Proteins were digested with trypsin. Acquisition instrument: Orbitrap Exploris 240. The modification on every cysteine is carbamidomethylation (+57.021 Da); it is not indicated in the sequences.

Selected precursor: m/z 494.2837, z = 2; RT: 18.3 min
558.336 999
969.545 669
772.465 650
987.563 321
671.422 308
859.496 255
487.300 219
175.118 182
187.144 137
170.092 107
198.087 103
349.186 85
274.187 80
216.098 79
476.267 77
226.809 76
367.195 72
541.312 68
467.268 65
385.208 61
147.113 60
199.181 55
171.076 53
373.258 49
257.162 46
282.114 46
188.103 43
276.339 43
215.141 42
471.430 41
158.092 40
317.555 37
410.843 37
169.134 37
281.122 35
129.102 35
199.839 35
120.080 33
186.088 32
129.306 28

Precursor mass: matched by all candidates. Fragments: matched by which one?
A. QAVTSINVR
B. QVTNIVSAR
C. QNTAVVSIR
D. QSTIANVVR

Option D: QSTIANVVR. In terms of matched b and y ions, the counts are 3 for A, 2 for B, 2 for C and 9 for D.

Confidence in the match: high
Peak annotations:
  158.092 y1-NH3
  175.118 y1
  186.088 internal-AN
  187.144 internal-TI-CO
  188.103 a2
  198.087 b2-H2O
  215.141 internal-TI
  216.098 b2
  257.162 y2-NH3
  274.187 y2
  373.258 y3
  487.300 y4
  541.312 y5-NH3
  558.336 y5
  671.422 y6
  772.465 y7
  859.496 y8
  987.563 p